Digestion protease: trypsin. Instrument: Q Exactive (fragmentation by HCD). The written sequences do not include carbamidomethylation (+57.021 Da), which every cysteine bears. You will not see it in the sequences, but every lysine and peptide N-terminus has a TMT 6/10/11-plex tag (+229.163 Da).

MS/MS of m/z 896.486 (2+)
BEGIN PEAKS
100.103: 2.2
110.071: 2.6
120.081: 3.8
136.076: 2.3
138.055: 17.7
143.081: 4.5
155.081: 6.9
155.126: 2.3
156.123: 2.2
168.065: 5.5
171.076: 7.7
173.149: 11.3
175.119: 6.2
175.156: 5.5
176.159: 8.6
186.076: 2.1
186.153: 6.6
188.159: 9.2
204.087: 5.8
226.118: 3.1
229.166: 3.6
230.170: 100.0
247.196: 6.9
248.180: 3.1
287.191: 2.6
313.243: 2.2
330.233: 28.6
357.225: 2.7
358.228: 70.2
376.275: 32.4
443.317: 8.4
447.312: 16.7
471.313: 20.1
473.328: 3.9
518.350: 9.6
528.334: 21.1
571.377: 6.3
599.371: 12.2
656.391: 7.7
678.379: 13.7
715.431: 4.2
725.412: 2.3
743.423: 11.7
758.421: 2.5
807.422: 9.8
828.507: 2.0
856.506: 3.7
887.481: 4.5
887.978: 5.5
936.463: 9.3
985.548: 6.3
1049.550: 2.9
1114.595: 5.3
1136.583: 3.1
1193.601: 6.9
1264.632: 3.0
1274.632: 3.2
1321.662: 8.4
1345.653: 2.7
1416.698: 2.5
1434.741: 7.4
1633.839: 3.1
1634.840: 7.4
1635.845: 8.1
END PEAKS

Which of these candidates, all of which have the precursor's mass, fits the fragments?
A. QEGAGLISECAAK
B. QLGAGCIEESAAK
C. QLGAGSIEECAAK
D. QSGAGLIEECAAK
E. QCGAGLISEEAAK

C, namely QLGAGSIEECAAK. Matching the b and y ions to the spectrum gives 12 for A, 16 for B, 24 for C, 16 for D and 8 for E.

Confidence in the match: 99%
Peak assignments: 143.081 (AA internal) | 230.170 (whole tag) | 330.233 (a1) | 358.228 (b1) | 376.275 (y1) | 443.317 (a2) | 447.312 (y2) | 471.313 (b2) | 518.350 (y3) | 528.334 (b3) | 571.377 (a4) | 599.371 (b4) | 656.391 (b5) | 678.379 (y4) | 715.431 (a6) | 725.412 (b6-H2O) | 743.423 (b6) | 807.422 (y5) | 828.507 (a7) | 856.506 (b7) | 887.481 (p-H2O++) | 887.978 (p-NH3++) | 936.463 (y6) | 985.548 (b8) | 1049.550 (y7) | 1114.595 (b9) | 1136.583 (y8) | 1193.601 (y9) | 1264.632 (y10) | 1274.632 (b10) | 1321.662 (y11) | 1345.653 (b11) | 1416.698 (b12) | 1434.741 (y12)